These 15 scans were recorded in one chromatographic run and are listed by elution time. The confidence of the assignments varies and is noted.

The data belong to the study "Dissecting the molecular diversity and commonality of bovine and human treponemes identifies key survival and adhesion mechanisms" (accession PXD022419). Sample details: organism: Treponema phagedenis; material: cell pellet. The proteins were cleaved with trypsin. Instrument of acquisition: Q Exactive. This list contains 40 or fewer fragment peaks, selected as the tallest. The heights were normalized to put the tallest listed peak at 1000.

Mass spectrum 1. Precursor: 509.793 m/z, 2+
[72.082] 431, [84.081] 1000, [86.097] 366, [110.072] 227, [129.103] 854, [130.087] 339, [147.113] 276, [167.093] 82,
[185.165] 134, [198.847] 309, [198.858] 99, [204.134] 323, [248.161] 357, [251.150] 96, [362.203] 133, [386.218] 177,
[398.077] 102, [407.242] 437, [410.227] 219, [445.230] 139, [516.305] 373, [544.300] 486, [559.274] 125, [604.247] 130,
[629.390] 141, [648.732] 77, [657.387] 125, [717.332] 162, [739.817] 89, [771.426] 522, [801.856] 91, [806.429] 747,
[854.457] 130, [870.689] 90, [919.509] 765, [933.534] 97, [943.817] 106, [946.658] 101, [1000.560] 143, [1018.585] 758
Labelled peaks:
* 147.113 = y1 +K
* 248.161 = y2 +T
* 362.203 = y3 +N
* 806.429 = y6 +H[Carbamidomethyl]HL
* 919.509 = y7 +L
* 407.242 = b3 +VLH[Carbamidomethyl]
* 544.300 = b4 +H
* 657.387 = b5 +L
* 771.426 = b6 +N
* 386.218 = b6++
* 129.103 = y1-H2O
* 130.087 = y1-NH3
* 854.457 = b7-H2O
* 185.165 = a2
* 516.305 = a4
* 629.390 = a5
* 1018.585 = precursor
* 251.150 = internal HL
* 445.230 = internal LH[Carbamidomethyl]H
* 559.274 = internal H[Carbamidomethyl]HLN
* 72.082 = V immonium
* 84.081 = K-NH3 immonium
* 86.097 = L/I immonium
* 110.072 = H immonium
ID: VLH[Carbamidomethyl]HLNTK
Probability: 65%
Next best: VLHH[Carbamidomethyl]LNTK (5%)
The site of the modification is ambiguous.

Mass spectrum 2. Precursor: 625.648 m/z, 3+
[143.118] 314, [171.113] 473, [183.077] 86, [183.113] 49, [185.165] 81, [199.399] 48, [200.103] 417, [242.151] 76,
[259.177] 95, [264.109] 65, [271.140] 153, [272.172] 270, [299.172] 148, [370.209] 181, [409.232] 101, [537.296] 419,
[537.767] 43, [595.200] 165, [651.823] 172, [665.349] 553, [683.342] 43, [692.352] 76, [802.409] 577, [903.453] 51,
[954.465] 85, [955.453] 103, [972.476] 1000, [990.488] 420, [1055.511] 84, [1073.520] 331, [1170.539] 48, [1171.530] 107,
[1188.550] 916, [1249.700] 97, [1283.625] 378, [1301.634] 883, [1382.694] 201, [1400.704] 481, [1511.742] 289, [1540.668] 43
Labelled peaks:
* 272.172 = y2 +PR
* 409.232 = y3 +H
* 537.296 = y5 +GA
* 665.349 = y6 +Q
* 802.409 = y7 +H
* 903.453 = y8 +T
* 990.488 = y9 +S
* 171.113 = b2 +VA
* 242.151 = b3 +A
* 370.209 = b4 +Q
* 972.476 = b9
* 954.465 = b9-H2O
* 955.453 = b9-NH3
* 1055.511 = b10-H2O
* 143.118 = a2
* 200.103 = internal AQ
* 271.140 = internal AAQ
* 299.172 = internal AQV
ID: VAAQVID[Carbamidomethyl]MSTHQGAHPR
Probability: 35%
Next best: VAAQVIDM[Carbamidomethyl]STHQGAHPR (35%)
The site of the modification is ambiguous.

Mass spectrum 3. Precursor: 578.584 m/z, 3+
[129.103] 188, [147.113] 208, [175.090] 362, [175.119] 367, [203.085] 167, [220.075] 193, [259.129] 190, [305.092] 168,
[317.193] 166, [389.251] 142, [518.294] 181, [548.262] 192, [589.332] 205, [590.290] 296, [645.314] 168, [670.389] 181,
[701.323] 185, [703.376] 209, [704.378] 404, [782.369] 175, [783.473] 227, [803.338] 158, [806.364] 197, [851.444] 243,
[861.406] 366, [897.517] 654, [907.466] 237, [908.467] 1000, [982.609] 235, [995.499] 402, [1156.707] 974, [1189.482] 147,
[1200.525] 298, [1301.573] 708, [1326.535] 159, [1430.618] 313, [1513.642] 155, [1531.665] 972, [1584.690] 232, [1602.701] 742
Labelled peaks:
* 175.119 = y1 +R
* 317.193 = y3 +AA
* 590.290 = y6 +GSE
* 1200.525 = y12
* 1301.573 = y13 +T
* 1430.618 = y14 +E
* 1531.665 = y15 +T
* 1602.701 = y16 +A
* 203.085 = b2 +MA
* 1513.642 = y15-H2O
* 1584.690 = y16-H2O
* 175.090 = a2
ID: MATETGFAPSEGSEAAR plus a sodium ion in place of a proton (+21.982 Da), site not determined
Probability: 90%

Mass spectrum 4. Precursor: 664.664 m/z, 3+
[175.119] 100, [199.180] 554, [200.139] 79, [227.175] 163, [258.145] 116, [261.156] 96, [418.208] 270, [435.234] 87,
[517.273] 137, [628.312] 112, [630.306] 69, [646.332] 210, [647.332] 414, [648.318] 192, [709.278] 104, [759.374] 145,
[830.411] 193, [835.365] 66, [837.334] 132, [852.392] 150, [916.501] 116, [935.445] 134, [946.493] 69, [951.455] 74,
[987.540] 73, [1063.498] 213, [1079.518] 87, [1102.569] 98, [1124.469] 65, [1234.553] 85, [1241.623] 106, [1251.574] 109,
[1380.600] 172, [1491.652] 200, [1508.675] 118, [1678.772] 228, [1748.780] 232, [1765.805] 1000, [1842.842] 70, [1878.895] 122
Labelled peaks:
* 261.156 = y2 +NK
* 517.273 = y5 +GAQ
* 759.374 = y7 +NQ
* 830.411 = y8 +A
* 1251.574 = y12
* 1380.600 = y13 +E
* 1508.675 = y14 +Q
* 1678.772 = y16 +GL
* 1765.805 = y17 +S
* 1878.895 = y18 +L
* 227.175 = b2 +IL
* 935.445 = b9
* 1063.498 = b10 +Q
* 1234.553 = y12-NH3
* 1491.652 = y14-NH3
* 1748.780 = y17-NH3
* 199.180 = a2
* 258.145 = internal LSG
ID: ILSGLQEGDQVANQGAQNK, carrying a sodium ion in place of a proton (+21.982 Da) at an undetermined site
Probability: 90%

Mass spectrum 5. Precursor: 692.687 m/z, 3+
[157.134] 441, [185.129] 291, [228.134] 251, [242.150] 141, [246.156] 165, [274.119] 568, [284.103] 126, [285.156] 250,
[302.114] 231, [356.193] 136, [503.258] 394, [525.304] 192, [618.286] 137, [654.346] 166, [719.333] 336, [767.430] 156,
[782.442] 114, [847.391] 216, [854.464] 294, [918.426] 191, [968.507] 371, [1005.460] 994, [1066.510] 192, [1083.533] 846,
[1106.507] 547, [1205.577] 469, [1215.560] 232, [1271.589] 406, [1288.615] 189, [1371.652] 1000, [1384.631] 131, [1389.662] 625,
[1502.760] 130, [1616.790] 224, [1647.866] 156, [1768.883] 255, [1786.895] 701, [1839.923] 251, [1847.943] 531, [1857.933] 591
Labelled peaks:
* 246.156 = y2 +AR
* 503.258 = y4 +QE
* 618.286 = y5 +D
* 719.333 = y6 +T
* 847.391 = y7 +Q
* 918.426 = y8 +A
* 1005.460 = y9 +S
* 1106.507 = y10 +T
* 1205.577 = y11 +V
* 185.129 = b2 +IA
* 242.150 = b3 +G
* 157.134 = a2
* 285.156 = internal GLN
* 356.193 = internal AGLN
ID: IAGLNITM[Carbamidomethyl]VTSAQTDQEAR
Probability: 30%
Next best: [Carbamidomethyl]-IAGLNITMVTSAQTDQEAR (5%)
The site of the modification is ambiguous.

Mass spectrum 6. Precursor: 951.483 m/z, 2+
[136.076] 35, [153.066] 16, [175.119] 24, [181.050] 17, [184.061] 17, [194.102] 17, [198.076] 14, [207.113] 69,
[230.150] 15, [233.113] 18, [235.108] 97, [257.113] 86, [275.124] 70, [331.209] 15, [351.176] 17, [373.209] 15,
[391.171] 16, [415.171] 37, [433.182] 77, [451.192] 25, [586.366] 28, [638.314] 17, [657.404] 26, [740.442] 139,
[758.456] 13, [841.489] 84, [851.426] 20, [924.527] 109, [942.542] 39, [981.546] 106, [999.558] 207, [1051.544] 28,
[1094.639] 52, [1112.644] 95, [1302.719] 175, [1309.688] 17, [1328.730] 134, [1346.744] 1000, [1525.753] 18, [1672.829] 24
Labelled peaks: none
ID: unassigned

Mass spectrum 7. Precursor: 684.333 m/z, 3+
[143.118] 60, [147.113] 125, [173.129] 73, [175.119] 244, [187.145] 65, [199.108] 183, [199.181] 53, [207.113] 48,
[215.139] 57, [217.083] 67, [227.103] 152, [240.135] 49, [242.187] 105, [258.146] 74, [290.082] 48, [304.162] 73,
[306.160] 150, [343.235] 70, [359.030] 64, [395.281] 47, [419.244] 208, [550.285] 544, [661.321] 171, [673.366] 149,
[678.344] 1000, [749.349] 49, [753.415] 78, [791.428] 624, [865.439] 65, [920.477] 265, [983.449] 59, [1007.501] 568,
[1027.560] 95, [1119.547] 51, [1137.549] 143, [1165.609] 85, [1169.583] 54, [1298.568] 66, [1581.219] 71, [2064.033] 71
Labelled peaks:
* 175.119 = y1 +R
* 306.160 = y2 +M
* 419.244 = y3 +L
* 550.285 = y4 +M
* 678.344 = y5 +Q
* 791.428 = y6 +I
* 920.477 = y7 +E
* 1007.501 = y8 +S
* 242.187 = b2 +IK
* 343.235 = b3 +T
* 753.415 = b7
* 661.321 = y5-NH3
* 199.108 = internal TP
* 217.083 = internal ES
* 227.103 = internal PE
* 290.082 = internal EC[Carbamidomethyl]
ID: IKTPSPEC[Carbamidomethyl]ESEIQMLMR with an M+2 precursor
Probability: 99%
Formula: C85H145N23O29S3
Residues whose order the peaks leave open: I1-K2, P4-E7, C8-E9

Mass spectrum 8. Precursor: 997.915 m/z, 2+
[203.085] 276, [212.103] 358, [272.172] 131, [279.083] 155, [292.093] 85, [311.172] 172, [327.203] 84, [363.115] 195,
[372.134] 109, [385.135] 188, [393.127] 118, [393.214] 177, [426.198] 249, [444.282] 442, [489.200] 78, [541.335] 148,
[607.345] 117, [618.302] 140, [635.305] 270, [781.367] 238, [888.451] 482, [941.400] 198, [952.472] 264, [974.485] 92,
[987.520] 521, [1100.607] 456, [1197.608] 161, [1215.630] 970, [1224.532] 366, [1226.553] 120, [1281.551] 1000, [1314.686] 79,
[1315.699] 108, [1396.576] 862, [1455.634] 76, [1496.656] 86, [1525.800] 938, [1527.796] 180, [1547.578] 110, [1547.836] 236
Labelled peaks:
* 444.282 = y4
* 607.345 = y5 +Y
* 1226.553 = y10
* 1455.634 = y12 +ND
* 279.083 = b2 +MM[Oxidation]
* 393.127 = b3 +N
ID: MM[Oxidation]NFNDTEEMEYPSLK
Probability: 55%
Next best: M[Oxidation]MNFNDTEEMEYPSLK (35%)
The site of the modification is ambiguous.

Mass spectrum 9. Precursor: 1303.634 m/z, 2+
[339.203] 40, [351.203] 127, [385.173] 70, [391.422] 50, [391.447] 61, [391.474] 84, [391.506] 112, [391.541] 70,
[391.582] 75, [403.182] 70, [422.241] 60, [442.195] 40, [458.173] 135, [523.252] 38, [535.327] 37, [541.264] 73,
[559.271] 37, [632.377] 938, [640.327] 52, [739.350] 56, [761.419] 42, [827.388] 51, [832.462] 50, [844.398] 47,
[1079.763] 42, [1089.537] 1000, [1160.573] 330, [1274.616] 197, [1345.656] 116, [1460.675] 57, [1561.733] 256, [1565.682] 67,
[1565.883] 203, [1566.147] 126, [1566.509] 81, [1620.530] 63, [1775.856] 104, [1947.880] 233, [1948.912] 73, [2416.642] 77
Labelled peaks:
* 351.203 = y3 +GFK
* 422.241 = y4 +A
* 535.327 = y5 +L
* 632.377 = y6 +P
* 761.419 = y7 +E
* 832.462 = y8 +A
* 1089.537 = y10 +PC[Carbamidomethyl]
* 1160.573 = y11 +A
* 1274.616 = y12 +N
* 1345.656 = y13 +A
* 1460.675 = y14 +D
* 1561.733 = y15 +T
* 1775.856 = y17 +TI
* 403.182 = b4
* 559.271 = b6 +VG
* 385.173 = b4-H2O
* 541.264 = b6-H2O
* 640.327 = b7-H2O
* 339.203 = internal PLAG
* 458.173 = internal PC[Carbamidomethyl]AE
ID: TVSDVGVGDTITDANAPC[Carbamidomethyl]AEPLAGFK with an M+1 precursor
Probability: 99%
Formula: C111H177N29O41S
Residues whose order the peaks leave open: T1-D4, V5-G6, V7-D9, T10-I11, P17-C18, G24-K26

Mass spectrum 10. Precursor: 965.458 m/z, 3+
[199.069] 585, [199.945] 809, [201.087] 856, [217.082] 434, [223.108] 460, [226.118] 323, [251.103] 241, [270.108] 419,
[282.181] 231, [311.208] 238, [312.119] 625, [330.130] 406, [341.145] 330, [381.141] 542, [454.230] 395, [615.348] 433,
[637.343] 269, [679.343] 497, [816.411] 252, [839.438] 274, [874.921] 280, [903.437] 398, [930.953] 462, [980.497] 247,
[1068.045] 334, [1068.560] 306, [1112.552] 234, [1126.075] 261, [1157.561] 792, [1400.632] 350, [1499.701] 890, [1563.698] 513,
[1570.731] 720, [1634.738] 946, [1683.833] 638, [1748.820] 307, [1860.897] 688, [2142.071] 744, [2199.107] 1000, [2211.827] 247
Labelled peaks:
* 679.343 = y6
* 816.411 = y7 +H
* 903.437 = y8 +S
* 1400.632 = y12
* 1563.698 = y13 +Y
* 1634.738 = y14 +A
* 1860.897 = y16 +II
* 930.953 = y16++
* 2142.071 = y19 +PAI
* 2199.107 = y20 +G
* 1157.561 = y21++ +D
* 201.087 = b2 +EA
* 330.130 = b3 +E
* 615.348 = y6-CH4SO
* 839.438 = y8-CH4SO
* 1112.552 = y10-CH4SO
* 1499.701 = y13-CH4SO
* 1570.731 = y14-CH4SO
* 1683.833 = y15-CH4SO
* 312.119 = b3-H2O
* 217.082 = internal ES
* 223.108 = internal SY-CO
* 226.118 = internal GPA
* 251.103 = internal SY
* 270.108 = internal DGP
* 282.181 = internal PAI
* 341.145 = internal DGPA
ID: EAESYDGPAIIIAYSHC[Carbamidomethyl]ISHGINM[Oxidation]TK with an M+1 precursor
Probability: 90%
Formula: C125H193N33O42S2
Residues whose order the peaks leave open: E1-A2, S4-Y5, P8-I10, S15-I18, G21-K26

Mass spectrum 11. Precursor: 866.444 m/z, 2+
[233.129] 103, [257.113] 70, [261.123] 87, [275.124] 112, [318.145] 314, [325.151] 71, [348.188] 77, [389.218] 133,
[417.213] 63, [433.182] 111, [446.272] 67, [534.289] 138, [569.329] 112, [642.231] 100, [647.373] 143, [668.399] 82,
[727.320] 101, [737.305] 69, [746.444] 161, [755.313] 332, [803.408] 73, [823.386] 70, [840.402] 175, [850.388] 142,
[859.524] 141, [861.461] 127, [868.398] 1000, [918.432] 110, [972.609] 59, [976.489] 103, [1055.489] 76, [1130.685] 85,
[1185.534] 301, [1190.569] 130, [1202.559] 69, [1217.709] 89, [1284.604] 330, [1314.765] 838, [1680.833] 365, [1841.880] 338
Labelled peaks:
* 446.272 = y4
* 861.461 = y8
* 976.489 = y9 +N[Deamidated]
ID: IASHAQFN[Deamidated]GMNILTGR with an M+1 precursor
Probability: 35%

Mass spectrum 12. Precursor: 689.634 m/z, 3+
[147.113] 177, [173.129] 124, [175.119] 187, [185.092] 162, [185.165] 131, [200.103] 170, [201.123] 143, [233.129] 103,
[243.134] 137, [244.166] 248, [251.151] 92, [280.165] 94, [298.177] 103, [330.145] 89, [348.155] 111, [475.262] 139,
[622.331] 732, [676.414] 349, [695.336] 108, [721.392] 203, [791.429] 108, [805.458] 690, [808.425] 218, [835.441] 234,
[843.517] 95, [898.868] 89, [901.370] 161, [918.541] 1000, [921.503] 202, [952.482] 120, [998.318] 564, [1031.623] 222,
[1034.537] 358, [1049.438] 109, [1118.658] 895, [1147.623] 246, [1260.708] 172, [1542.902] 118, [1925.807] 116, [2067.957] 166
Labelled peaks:
* 147.113 = y1 +K
* 244.166 = y2 +P
* 200.103 = b3 +AAG
* 998.318 = b10
ID: AAGAGDC[Carbamidomethyl]IEDVLTYAMFPK with a calcium ion in place of two protons (+37.947 Da) (unlocalised)
Probability: 40%

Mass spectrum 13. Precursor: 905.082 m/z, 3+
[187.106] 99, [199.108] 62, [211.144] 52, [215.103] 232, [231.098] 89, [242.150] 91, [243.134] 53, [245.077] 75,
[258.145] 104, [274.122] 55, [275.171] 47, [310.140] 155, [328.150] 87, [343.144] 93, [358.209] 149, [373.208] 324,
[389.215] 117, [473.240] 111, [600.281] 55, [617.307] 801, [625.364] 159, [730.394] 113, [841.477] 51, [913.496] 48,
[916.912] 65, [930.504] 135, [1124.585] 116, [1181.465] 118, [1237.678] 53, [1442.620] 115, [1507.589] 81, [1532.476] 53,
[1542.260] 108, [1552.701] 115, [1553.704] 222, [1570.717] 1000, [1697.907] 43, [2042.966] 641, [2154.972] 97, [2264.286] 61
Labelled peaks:
* 275.171 = y2 +QK
* 389.215 = y3 +N
* 617.307 = y5 +PM
* 730.394 = y6 +L
* 930.504 = y8 +SL
* 1570.717 = y13
* 916.912 = y15++ +FD
* 2042.966 = y17 +PL
* 215.103 = b2 +VD
* 1507.589 = b13
* 258.145 = y2-NH3
* 600.281 = y5-NH3
* 1552.701 = y13-H2O
* 1553.704 = y13-NH3
* 2154.972 = y18-NH3
* 187.106 = a2
* 199.108 = internal PT
* 211.144 = internal PL
* 231.098 = internal TE
* 245.077 = internal DE
* 310.140 = internal EPT-H2O
* 328.150 = internal EPT
* 343.144 = internal PMN
* 473.240 = internal PLFD
ID: VDEPTEPLFDPNDLYSLLPMNQK plus a calcium ion in place of two protons (+37.947 Da), site not determined
Probability: 40%

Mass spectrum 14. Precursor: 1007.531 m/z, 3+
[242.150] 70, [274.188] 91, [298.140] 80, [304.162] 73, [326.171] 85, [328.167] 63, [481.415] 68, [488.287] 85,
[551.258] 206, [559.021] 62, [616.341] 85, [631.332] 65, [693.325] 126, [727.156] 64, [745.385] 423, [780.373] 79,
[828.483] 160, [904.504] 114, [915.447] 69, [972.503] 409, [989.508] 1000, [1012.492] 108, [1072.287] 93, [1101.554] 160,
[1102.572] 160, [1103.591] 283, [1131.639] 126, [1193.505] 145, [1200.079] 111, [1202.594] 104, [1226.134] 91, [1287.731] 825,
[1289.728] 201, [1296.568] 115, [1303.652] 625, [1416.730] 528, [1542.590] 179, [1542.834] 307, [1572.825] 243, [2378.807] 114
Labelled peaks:
* 304.162 = y2 +ER
* 488.287 = y4 +AI
* 616.341 = y5 +Q
* 745.385 = y6 +E
* 972.503 = y8 +NI
* 1101.554 = y9 +E
* 1202.594 = y10 +T
* 1303.652 = y11 +T
* 1416.730 = y12 +L
* 1572.825 = y14 +GV
* 242.150 = b3 +GIA
* 328.167 = internal PVM
* 631.332 = internal PVMFGV
ID: GIASISLATGTPVMFGVLTTENIEQAIER with an M+2 precursor
Probability: 90%
Formula: C132H220N34O44S
Residues whose order the peaks leave open: G1-A3, S4-F15, G16-V17, N22-I23, A26-I27, E28-R29

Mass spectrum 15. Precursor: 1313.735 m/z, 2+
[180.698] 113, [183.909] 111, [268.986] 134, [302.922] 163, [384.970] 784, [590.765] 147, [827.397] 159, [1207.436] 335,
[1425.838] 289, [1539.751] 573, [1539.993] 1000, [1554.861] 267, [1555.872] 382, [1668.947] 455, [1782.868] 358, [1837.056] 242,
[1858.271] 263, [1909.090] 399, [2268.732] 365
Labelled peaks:
* 1425.838 = y14
* 1554.861 = y15 +E
* 1909.090 = y19
* 827.397 = b9-H2O
* 1555.872 = y15 M+1
ID: STLAAC[Carbamidomethyl]LAGLIEPVAGSIALEQSLIK with an M+1 precursor
Probability: 60%